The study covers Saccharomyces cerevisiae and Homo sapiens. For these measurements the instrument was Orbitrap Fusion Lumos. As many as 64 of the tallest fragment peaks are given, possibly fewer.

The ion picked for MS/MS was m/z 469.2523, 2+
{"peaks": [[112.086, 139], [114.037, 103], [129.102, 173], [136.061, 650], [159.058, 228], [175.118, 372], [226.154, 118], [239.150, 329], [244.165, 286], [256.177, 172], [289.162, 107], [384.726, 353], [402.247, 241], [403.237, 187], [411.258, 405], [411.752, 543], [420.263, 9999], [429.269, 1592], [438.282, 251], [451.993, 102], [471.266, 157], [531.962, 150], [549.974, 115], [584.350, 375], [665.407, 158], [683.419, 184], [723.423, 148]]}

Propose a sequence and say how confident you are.
1. VRIS(+79.97)LNR [0.99]

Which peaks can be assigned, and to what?
Imm-R-NH3 = 112.086, y1 = 175.118, b2-NH3 = 239.150, b2 = 256.177, y2 = 289.162, y3 = 402.247, precursor-H3PO4(2+) = 420.263, b4-H3PO4 = 438.282, y4-H3PO4 = 471.266, y5-H3PO4 = 584.350, b6-H3PO4 = 665.407

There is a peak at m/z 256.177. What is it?
You are looking at b2 at m/z 256.177, which corresponds to the first 2 residues (VR), charge 1+.